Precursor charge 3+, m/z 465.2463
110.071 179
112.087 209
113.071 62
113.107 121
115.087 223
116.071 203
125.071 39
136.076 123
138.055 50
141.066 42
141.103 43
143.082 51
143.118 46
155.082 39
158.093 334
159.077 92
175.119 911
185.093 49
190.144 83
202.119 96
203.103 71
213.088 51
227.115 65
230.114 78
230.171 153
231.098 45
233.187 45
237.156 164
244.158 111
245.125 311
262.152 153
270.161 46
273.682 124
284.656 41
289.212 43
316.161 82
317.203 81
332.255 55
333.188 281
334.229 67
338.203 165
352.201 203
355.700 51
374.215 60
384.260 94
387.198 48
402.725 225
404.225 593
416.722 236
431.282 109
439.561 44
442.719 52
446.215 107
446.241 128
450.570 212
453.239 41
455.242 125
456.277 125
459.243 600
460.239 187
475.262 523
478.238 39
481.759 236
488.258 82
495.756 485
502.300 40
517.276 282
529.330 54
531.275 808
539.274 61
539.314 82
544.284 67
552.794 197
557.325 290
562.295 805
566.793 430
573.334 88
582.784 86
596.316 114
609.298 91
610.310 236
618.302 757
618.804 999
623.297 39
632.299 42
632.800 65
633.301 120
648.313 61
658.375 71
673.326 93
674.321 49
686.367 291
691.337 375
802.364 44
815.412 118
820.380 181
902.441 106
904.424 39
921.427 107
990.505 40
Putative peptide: (tmt)-SRTEESAAASR (secure, 99%)
PTMs: a TMT 6/10/11-plex tag on the N-terminus
Molecular formula: C52[13C]4H97N18[15N]O22
Precursor mass error: +0.8 ppm
Explained intensity: 60%
Bond coverage: 10 of 10
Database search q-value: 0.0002
Observed mass: 1392.717 Da
Residues the ladder does not order: none
Ion assignments:
112.087 imm R-NH3
115.087 int AA-CO
141.066 int SA-H2O
143.082 int AA
158.093 y1-NH3
159.077 int SA
175.119 y1
203.103 int TE-CO
213.088 int TE-H2O
230.114 int SAA
230.171 tag ion
231.098 int TE
237.156 b2^2
245.125 y2-NH3
262.152 y2
316.161 y3-NH3
317.203 b1
333.188 y3
352.201 b4^2
387.198 y4-NH3
404.225 y4
416.722 b5^2
456.277 b2-NH3
459.243 parent-H2O^3
460.239 b6^2
475.262 y5
495.756 b7^2
531.275 b8^2
544.284 y6-H2O
557.325 b3-NH3
562.295 y6
566.793 b9^2
610.310 b10^2
673.326 y7-H2O
674.321 y7-H2O iso1
686.367 b4-NH3
691.337 y7
802.364 y8-H2O
815.412 b5-NH3
820.380 y8
902.441 b6-NH3
921.427 y9
990.505 b7

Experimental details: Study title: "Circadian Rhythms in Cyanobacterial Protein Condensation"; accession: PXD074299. The sample was sourced from Synechococcus elongatus PCC 7942 = FACHB-805. Sample details: strain: PCC 7942; time: dawn; extract: soluble supernatant fraction. Proteins were digested with trypsin. Spectra were acquired by HCD fragmentation; the instrument was Orbitrap Fusion Lumos.